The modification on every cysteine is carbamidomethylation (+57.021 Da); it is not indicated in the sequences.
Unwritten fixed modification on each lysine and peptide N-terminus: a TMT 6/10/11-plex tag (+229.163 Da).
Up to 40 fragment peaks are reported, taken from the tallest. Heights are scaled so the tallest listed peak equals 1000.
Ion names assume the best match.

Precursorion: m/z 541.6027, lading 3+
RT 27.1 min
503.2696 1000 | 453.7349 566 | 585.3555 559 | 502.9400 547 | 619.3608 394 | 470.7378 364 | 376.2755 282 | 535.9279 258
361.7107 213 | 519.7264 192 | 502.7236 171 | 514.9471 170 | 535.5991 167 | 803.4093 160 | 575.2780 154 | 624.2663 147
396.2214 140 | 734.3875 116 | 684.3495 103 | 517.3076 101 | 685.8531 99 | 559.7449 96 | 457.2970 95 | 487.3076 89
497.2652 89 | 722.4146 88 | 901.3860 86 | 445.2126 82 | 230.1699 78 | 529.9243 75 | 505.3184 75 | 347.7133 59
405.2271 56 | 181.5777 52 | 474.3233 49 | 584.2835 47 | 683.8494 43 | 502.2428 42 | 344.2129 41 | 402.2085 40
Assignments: y1 +K = 376.28; y2 +E = 505.32; y3 +N = 619.36; y4 +D = 734.39; y5 +S(ph) = 901.39; y6 2+ +H = 519.73; b1 +N = 344.21; b2 +L = 457.30; b3 +Q = 585.36; b4 +H = 722.41; b4 2+ = 361.71; b5 2+ +S(ph) = 445.21; b6 2+ +D = 502.72; b7 2+ +N = 559.74; b8 2+ +E = 624.27; y2-H2O = 487.31; y5-H3PO4 = 803.41; y5-H3PO4 2+ = 402.21; y6-H3PO4 2+ = 470.74; b5-H3PO4 2+ = 396.22; b6-H3PO4 2+ = 453.73; b8-H3PO4 2+ = 575.28; precursor-H2O 3+ = 535.60; precursor-NH3 3+ = 535.93; intact tag = 230.17
Top hit: NLQHS(ph)DNEK
ID confidence: 99%
Lower-ranked matches: nothing close
Formula: C59[13C]8H110N17[15N]2O25P; Theoretical neutral mass: 1621.7867 Da; Precursor mass error: -0.3 ppm; Share of listed intensity explained: 65%; Bond coverage: 8 of 8; Protein match: Uncharacterized protein (PF3D7_1354900, Q8IDF2); Measured neutral mass: 1621.786 Da; Residues the ladder does not order: none

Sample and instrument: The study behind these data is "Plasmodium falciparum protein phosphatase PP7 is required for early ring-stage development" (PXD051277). The sample comes from Plasmodium falciparum 3D7. Sample details: strain: 3D7 DiCre PP7-HA:loxP; material: schizonts (saponin-lysed parasite pellet); medium: RPMI 1640 with Albumax II in human erythrocytes; extract: SMOAC phosphopeptide enrichment, basic reversed-phase fractionation; tmt channels: vehicle (DMSO) vs rapamycin-induced PP7 disruption, 5 each; fraction: fraction 4. Proteolysis was carried out with trypsin. Spectra were acquired by CID fragmentation; the instrument was Orbitrap Eclipse.